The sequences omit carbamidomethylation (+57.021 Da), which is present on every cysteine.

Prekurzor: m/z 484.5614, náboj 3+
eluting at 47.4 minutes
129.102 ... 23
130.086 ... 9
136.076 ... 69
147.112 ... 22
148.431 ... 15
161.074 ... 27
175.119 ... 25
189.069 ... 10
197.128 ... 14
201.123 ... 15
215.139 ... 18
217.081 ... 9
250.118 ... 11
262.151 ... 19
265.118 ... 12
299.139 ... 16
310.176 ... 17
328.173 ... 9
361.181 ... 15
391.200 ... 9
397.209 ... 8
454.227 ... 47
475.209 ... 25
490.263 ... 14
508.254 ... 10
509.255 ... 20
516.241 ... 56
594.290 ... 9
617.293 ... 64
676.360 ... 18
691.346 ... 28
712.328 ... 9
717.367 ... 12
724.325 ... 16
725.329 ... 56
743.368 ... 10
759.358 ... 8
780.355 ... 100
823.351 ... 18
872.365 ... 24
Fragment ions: 516.241: y(4) | 175.119: y(1) | 475.209: b(4) | 823.351: b(7) | 743.368: y(6) | 328.173: b(3) | 759.358: b(7)-CH4SO
Ranking:
1. RGNM(ox)FSNLPEDR: 0.99
Modifications: oxidation on M4
Monoisotopic mass: 1450.6623 Da
Precursor error: +0.0 ppm
Bonds covered: 6 of 11
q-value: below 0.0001
Observed mass: 1450.662 Da

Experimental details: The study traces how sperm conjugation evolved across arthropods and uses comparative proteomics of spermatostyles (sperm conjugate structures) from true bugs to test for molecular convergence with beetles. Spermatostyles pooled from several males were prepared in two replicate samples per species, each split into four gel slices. The sample: organism: Cuerna striata; material: spermatostyles (pooled from several males); extract: SDS-PAGE gel slice, in-gel tryptic digest; fraction: gel slice 2. The digest was prepared with trypsin. The instrument used was Orbitrap Fusion Lumos.